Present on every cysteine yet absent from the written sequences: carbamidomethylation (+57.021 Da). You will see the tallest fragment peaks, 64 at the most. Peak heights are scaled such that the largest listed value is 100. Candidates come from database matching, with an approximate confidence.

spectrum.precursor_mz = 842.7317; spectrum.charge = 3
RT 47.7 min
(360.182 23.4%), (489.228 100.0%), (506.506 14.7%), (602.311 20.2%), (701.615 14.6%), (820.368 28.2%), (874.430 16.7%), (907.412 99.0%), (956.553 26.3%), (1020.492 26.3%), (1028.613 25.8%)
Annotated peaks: 489.228 y_4, 602.311 y_5, 820.368 y_6, 907.412 y_7, 1020.492 y_8
Potential peptides:
  YFSPVYLFDEGSTISW[Dioxidation]IPCGR, low, 40%
Observed mass: 2525.173 Da

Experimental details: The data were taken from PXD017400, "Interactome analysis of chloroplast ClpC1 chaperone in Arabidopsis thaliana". The material is from Arabidopsis thaliana. Experimental condition: material: rosette leaf, StrepTactin affinity eluate. The peptides come from proteins digested with trypsin. MS instrument: Q Exactive.